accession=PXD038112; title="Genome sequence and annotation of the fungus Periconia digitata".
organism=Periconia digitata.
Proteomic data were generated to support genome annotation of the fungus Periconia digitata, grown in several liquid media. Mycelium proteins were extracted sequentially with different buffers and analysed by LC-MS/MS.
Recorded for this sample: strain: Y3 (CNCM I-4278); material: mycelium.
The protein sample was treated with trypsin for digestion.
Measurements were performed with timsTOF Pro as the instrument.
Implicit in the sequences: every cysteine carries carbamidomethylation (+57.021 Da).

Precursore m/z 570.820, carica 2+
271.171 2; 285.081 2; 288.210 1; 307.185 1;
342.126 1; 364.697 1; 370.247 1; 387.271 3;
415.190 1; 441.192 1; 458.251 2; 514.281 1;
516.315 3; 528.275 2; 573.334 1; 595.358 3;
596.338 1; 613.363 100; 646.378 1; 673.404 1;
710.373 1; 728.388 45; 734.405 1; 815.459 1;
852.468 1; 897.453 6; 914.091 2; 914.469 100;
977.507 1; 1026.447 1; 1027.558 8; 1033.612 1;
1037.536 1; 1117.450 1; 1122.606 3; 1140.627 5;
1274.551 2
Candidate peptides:
1. LLWDPEVLR (prob. 99%)
Matched intensity: 90%
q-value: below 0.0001
Protein match: Beta-lactamase-related domain-containing protein (PDIGIT_LOCUS13960, A0A9W4XU56)
Residues: 64-72
Measured neutral mass: 1139.625 Da
Order taken from the database: V7-R9
Fragment matches:
271.171 2 (y(2)-NH3); 285.081 2 (unassigned); 288.210 1 (unassigned); 307.185 1 (y(5)++);
342.126 1 (int. DPE); 364.697 1 (y(6)++); 370.247 1 (y(3)-NH3); 387.271 3 (y(3));
415.190 1 (unassigned); 441.192 1 (unassigned); 458.251 2 (unassigned); 514.281 1 (y(8)++);
516.315 3 (y(4)); 528.275 2 (b(4)); 573.334 1 (unassigned); 595.358 3 (y(5)-H2O);
596.338 1 (y(5)-NH3); 613.363 100 (y(5)); 646.378 1 (unassigned); 673.404 1 (unassigned);
710.373 1 (y(6)-H2O); 728.388 45 (y(6)); 734.405 1 (unassigned); 815.459 1 (unassigned);
852.468 1 (unassigned); 897.453 6 (y(7)-NH3); 914.091 2 (unassigned); 914.469 100 (y(7));
977.507 1 (unassigned); 1026.447 1 (unassigned); 1027.558 8 (y(8)); 1033.612 1 (unassigned);
1037.536 1 (unassigned); 1117.450 1 (unassigned); 1122.606 3 (unassigned); 1140.627 5 (unassigned);
1274.551 2 (unassigned)